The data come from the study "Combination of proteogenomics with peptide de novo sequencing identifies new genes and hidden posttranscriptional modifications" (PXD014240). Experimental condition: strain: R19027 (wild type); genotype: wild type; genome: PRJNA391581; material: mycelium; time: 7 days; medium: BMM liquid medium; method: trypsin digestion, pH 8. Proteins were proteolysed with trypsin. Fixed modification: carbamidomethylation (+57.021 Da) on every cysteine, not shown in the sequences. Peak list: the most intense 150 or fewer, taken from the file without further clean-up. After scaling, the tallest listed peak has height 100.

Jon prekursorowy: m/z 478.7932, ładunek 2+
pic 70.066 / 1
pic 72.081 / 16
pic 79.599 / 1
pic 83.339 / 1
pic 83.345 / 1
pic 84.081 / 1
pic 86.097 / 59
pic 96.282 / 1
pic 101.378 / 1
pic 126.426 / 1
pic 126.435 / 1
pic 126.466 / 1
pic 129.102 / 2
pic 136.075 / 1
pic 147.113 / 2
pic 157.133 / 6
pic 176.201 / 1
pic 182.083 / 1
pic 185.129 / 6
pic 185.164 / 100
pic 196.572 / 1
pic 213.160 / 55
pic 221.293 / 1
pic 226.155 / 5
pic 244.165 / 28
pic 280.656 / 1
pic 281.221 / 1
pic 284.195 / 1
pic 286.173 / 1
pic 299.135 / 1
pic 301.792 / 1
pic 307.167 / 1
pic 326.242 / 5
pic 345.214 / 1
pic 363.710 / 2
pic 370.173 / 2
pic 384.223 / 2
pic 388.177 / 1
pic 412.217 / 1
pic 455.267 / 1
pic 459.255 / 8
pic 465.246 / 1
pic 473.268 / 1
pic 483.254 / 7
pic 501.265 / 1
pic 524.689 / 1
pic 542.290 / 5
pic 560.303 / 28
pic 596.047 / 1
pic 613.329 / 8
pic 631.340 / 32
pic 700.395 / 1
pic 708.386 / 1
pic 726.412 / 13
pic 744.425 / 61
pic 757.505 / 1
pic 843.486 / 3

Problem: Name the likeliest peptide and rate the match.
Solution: LVLATGGTPK, 99%

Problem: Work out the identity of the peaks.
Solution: 147.113 [y1 +K] | 244.165 [y2 +P] | 345.214 [y3 +T] | 459.255 [y5 +GG] | 560.303 [y6 +T] | 280.656 [y6^2+] | 631.340 [y7 +A] | 744.425 [y8 +L] | 843.486 [y9 +V] | 213.160 [b2 +LV] | 326.242 [b3 +L] | 129.102 [y1-18] | 226.155 [y2-18] | 384.223 [y4-18] | 542.290 [y6-18] | 613.329 [y7-18] | 307.167 [y7-18^2+] | 726.412 [y8-18] | 363.710 [y8-18^2+] | 185.164 [a2] | 157.133 [internal LA-28] | 185.129 [internal LA] | 284.195 [internal VLA] | 286.173 [internal LAT] | 70.066 [imm P] | 72.081 [imm V] | 84.081 [imm K-17] | 86.097 [imm L/I]